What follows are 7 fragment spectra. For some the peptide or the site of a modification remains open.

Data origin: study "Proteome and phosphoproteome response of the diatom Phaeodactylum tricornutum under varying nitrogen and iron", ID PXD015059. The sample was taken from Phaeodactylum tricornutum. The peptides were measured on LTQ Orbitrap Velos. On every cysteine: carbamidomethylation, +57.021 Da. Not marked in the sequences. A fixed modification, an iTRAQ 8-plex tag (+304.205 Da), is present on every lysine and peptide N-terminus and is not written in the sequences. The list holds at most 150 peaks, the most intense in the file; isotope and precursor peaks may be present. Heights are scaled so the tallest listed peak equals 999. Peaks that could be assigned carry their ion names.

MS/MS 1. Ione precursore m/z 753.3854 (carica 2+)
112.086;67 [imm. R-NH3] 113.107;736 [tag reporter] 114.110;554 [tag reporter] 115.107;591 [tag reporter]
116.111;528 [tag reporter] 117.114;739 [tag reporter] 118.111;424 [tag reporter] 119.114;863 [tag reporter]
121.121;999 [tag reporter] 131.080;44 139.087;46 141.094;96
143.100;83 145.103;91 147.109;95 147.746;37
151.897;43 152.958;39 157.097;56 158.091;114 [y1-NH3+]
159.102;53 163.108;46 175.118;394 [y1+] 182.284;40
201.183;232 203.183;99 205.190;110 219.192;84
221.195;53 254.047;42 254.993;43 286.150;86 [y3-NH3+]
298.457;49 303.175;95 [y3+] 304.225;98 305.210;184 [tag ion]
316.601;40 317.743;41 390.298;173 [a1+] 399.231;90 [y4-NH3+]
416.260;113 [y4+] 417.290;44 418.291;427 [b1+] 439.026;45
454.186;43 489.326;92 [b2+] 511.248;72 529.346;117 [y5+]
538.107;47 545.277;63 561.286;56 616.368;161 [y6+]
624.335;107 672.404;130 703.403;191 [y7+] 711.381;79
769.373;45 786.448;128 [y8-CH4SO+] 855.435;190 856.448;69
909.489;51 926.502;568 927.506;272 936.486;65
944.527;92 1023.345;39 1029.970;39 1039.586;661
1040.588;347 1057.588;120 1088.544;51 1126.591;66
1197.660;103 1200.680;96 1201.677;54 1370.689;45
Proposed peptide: IAS(+79.97)M(+15.99)SSLLGAR (highly likely); IASM(+15.99)S(+79.97)SLLGAR (less likely)
Modifications: phosphorylation on S3 and oxidation on M4; Error: -4.3 ppm; Measured neutral mass: 1504.756 Da

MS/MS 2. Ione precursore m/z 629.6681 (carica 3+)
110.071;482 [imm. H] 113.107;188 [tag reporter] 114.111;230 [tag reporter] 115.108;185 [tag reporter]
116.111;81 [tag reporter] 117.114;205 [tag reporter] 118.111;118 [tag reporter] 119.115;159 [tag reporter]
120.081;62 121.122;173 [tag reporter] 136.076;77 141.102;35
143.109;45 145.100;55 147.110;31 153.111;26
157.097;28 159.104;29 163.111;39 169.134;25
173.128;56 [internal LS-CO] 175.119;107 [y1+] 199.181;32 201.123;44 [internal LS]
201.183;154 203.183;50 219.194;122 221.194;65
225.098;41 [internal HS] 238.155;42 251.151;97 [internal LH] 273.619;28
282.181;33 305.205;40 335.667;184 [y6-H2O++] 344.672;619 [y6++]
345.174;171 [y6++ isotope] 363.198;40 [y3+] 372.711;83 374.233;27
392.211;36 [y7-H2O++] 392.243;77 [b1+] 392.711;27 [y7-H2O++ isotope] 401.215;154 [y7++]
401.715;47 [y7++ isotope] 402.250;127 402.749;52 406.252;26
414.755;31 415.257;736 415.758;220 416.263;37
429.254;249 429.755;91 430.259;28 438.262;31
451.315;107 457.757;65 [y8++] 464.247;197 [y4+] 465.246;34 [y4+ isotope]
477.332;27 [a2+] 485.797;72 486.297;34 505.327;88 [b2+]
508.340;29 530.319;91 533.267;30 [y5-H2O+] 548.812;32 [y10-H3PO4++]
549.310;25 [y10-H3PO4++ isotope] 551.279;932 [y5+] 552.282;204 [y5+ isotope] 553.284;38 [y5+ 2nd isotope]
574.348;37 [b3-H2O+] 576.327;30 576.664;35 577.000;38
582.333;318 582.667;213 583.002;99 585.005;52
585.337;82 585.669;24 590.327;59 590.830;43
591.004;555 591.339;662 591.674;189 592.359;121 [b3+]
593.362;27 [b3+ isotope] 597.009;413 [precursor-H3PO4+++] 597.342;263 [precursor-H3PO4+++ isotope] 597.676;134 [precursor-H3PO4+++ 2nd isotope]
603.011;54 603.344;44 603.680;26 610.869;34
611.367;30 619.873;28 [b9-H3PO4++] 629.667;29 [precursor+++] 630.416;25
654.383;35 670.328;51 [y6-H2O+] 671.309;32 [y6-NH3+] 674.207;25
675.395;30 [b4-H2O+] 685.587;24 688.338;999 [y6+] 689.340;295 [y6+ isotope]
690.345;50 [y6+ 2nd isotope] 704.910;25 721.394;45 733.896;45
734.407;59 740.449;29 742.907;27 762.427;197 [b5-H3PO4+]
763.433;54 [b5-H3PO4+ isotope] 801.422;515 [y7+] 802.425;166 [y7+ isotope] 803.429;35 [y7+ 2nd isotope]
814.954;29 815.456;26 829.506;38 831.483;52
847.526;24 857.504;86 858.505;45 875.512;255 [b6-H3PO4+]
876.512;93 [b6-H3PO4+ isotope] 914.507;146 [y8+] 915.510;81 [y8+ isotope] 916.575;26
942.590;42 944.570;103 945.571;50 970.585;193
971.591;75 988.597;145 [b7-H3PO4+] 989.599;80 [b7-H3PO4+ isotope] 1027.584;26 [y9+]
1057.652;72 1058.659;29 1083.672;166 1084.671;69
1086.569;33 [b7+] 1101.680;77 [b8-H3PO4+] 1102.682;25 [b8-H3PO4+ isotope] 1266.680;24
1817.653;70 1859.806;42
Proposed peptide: SLSTS(+79.97)LLLHSTSTR (highly likely)
Modifications: phosphorylation on S5; Error: +0.4 ppm; Measured neutral mass: 1885.982 Da

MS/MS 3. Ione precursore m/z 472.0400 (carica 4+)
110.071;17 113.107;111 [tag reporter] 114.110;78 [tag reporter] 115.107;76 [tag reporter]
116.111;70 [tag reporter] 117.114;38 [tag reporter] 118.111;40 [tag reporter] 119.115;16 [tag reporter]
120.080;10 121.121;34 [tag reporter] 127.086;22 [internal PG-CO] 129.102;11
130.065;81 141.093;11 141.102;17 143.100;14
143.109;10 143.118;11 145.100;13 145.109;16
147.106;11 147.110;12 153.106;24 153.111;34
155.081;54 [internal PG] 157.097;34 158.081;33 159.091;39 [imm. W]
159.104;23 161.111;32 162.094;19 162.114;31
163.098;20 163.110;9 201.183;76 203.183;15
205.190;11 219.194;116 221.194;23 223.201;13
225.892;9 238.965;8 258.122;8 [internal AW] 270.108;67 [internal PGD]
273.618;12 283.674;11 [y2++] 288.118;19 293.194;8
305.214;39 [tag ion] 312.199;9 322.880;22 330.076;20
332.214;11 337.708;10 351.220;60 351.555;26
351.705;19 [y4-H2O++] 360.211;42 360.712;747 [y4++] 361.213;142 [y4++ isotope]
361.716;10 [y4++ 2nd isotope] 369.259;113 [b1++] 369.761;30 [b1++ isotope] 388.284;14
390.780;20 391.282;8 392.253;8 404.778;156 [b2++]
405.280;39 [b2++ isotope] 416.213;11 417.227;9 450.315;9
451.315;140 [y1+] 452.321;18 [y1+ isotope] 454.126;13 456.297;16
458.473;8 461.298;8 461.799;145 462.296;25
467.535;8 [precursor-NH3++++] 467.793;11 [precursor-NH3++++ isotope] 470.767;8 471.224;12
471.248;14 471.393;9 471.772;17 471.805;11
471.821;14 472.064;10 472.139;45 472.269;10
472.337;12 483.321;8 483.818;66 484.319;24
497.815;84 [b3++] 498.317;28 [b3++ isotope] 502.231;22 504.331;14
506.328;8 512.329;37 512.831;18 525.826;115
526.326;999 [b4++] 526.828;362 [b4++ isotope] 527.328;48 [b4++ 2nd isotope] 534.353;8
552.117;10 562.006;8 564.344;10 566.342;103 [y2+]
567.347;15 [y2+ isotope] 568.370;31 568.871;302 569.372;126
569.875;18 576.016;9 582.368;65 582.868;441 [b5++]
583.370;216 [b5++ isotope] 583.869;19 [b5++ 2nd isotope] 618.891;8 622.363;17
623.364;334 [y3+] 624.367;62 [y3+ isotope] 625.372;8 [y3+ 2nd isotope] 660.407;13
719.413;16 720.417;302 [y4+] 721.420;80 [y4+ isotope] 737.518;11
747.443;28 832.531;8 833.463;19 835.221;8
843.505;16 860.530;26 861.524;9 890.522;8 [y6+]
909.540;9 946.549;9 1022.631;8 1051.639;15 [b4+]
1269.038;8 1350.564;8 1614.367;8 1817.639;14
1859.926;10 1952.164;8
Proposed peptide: KAWGLPGDK as its M+1 isotope (almost certain)
Modifications: only the fixed ones; Measured neutral mass: 1884.131 Da (M+1 peak)

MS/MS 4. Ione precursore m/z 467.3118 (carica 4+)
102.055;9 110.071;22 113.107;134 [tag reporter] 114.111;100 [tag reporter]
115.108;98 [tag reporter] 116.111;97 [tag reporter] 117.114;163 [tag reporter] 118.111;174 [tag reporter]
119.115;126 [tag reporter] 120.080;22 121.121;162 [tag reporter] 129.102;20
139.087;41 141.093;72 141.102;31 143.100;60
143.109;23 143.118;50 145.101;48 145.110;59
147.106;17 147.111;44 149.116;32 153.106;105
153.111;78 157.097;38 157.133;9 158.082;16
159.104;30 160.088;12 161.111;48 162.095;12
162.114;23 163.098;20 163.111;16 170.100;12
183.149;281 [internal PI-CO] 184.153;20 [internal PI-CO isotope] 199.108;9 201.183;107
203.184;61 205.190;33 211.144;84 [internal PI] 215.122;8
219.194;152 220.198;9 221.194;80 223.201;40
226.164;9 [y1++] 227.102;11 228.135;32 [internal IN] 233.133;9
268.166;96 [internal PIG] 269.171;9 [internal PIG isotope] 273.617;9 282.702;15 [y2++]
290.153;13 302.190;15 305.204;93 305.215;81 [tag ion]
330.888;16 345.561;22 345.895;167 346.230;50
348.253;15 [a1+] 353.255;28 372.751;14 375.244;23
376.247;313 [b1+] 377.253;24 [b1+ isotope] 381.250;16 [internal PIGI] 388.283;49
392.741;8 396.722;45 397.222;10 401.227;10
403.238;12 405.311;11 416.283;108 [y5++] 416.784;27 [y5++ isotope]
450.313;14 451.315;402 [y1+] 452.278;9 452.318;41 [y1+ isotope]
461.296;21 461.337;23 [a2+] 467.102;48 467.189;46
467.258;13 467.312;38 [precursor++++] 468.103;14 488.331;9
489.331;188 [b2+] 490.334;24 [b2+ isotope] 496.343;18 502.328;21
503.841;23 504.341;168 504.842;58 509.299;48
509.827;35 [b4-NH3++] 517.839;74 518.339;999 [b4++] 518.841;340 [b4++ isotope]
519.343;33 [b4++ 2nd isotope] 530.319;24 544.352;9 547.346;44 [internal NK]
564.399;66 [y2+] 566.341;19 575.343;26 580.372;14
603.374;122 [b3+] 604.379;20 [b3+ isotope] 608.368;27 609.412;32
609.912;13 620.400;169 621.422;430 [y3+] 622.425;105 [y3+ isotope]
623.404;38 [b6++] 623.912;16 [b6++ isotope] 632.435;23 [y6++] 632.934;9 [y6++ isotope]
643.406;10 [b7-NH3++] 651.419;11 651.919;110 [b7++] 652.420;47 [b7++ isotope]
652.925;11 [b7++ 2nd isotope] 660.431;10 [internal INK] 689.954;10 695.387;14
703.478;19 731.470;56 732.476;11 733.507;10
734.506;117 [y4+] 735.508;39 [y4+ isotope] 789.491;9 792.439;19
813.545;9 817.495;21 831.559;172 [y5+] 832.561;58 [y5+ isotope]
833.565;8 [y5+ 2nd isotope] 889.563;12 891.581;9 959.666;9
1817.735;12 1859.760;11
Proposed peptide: AINKPIGIK (almost certain)
Modifications: only the fixed ones; Error: -2.6 ppm; Measured neutral mass: 1865.218 Da

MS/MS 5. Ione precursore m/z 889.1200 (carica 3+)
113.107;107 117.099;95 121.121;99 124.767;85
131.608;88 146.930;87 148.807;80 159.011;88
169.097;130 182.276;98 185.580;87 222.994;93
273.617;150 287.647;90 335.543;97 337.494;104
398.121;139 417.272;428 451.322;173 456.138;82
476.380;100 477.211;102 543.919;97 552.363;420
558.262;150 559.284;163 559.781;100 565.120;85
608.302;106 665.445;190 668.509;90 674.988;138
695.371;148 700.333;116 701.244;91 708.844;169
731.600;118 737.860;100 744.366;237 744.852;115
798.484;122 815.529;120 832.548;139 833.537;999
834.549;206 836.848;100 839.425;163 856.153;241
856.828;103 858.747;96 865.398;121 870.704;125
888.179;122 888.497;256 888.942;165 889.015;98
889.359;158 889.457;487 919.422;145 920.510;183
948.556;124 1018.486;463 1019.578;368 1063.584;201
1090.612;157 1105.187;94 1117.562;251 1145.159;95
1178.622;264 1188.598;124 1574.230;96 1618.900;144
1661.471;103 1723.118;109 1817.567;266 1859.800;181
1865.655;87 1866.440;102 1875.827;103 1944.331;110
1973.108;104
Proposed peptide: no reliable match
Measured neutral mass: 2664.338 Da

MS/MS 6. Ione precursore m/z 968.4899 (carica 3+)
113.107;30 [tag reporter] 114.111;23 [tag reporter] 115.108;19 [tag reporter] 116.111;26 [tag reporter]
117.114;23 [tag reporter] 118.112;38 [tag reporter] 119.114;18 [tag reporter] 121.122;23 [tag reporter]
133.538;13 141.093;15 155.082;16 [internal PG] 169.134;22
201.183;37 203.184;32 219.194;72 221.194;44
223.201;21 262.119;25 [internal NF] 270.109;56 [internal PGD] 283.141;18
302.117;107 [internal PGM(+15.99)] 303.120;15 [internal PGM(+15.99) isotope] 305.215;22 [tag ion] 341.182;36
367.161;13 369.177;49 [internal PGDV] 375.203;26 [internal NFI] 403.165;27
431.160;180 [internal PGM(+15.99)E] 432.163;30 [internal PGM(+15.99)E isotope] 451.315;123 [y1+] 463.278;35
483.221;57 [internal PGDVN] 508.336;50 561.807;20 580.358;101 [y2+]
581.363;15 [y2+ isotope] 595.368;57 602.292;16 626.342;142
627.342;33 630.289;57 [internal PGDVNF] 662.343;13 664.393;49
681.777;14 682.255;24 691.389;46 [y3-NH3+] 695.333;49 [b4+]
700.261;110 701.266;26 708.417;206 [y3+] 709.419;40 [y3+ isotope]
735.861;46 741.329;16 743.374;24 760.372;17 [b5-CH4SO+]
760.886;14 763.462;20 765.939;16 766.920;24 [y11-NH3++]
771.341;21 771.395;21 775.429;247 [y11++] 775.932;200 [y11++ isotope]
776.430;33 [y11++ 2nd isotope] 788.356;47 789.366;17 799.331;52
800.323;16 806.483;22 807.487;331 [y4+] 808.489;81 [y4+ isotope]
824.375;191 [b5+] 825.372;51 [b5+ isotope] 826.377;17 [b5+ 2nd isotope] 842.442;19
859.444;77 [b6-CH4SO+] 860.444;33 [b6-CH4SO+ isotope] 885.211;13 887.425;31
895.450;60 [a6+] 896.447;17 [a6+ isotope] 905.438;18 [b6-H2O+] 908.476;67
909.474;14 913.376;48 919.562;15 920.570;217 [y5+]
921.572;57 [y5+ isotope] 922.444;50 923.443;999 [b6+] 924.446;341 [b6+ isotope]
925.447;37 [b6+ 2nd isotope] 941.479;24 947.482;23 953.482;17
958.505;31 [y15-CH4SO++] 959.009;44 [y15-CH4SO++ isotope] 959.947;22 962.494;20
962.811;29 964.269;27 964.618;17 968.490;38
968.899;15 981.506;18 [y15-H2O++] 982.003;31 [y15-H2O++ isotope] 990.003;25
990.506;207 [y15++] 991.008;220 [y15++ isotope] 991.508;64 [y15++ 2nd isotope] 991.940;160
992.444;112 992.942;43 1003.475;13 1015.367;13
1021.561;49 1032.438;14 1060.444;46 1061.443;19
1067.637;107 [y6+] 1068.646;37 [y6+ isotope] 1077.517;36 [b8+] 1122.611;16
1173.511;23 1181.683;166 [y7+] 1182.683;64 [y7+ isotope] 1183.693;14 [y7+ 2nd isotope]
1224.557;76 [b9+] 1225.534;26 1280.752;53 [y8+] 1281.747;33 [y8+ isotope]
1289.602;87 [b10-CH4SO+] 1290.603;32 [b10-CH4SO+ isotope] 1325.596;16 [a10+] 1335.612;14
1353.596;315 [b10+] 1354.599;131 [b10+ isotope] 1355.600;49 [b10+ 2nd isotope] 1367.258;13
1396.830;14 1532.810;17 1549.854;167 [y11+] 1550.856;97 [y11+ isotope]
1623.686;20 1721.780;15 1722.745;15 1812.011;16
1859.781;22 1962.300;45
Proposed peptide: GM(+15.99)ADEVPGM(+15.99)EPGDVNFIVQEK as its M+1 isotope (almost certain)
Modifications: oxidation on M2 and oxidation on M9; Measured neutral mass: 2902.448 Da (M+1 peak)

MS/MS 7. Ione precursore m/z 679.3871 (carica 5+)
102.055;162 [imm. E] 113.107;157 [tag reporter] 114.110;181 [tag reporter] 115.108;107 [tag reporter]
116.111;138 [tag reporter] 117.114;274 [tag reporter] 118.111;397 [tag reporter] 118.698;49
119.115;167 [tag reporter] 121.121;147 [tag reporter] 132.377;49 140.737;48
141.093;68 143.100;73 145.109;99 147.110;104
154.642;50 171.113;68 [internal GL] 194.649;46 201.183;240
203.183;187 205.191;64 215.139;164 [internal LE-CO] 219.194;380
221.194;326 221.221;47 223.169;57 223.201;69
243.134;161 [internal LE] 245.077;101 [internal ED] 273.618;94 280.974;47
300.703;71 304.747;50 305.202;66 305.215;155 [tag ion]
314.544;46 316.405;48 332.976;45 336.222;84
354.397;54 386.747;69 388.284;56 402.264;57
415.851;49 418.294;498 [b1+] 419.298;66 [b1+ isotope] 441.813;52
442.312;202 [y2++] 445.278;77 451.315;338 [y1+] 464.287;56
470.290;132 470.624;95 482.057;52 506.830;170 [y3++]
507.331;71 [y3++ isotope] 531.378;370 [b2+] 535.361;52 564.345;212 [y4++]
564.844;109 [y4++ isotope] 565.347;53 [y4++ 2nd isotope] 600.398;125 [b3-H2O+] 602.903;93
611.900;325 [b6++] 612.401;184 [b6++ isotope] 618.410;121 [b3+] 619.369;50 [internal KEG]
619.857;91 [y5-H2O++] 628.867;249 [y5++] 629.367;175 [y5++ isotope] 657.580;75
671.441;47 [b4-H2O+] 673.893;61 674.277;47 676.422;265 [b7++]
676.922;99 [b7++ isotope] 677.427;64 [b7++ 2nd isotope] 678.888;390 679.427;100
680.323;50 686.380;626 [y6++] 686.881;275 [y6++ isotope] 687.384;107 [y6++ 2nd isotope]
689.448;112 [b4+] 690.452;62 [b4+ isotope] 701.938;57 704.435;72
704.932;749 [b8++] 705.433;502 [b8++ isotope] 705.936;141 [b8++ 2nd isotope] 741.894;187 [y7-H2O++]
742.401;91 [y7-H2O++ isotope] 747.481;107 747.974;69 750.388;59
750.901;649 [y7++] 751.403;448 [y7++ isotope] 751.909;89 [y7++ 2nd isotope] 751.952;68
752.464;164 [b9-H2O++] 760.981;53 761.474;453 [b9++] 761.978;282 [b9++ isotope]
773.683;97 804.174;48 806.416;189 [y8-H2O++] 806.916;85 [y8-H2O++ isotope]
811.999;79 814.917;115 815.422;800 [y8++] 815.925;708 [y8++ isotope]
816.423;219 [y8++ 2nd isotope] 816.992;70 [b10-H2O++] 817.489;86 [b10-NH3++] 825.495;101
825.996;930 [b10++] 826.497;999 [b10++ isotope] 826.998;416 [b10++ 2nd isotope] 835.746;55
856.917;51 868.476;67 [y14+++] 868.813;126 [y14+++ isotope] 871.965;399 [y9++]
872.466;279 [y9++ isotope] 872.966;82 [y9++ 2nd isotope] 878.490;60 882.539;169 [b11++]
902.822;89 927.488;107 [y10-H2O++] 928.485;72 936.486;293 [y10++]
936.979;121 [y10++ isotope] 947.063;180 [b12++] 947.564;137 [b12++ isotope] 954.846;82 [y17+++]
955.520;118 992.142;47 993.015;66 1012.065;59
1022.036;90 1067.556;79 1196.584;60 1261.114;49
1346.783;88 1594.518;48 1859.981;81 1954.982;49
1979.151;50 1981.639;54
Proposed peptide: LISATKEGLEIEEDEDEKK (almost certain)
Modifications: only the fixed ones; Error: -0.5 ppm; Measured neutral mass: 3391.899 Da